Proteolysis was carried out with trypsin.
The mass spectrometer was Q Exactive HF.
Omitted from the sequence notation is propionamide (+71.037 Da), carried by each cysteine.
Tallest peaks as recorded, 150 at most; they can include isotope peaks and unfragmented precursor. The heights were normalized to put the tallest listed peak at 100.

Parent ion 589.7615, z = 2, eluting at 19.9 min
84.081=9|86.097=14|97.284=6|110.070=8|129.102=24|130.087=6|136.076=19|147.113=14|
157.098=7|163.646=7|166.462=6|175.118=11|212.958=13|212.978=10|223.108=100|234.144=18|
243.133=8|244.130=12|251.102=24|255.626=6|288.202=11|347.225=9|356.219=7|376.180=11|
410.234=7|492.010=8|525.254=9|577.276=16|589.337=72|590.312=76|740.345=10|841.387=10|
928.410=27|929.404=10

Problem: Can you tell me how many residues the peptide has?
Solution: 9 residues.

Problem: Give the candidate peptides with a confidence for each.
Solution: SYSTYCQQK
P(correct): 0.99

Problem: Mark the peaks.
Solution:
  84.081 imm K-NH3
  129.102 y1-H2O
  130.087 y1-NH3
  136.076 imm Y
  147.113 y1
  223.108 a2
  251.102 b2
  577.276 y4
  740.345 y5
  841.387 y6
  928.410 y7

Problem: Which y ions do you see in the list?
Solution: y1, y4, y5, y6 and y7.

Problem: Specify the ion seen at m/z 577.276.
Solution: The peak at m/z 577.276 is y4: the last 4 residues (CQQK), charge 1+.

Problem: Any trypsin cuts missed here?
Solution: No missed sites.

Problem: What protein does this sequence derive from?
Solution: Complement factor I (CFI, A0A3Q1MIF4), residues 120 to 128.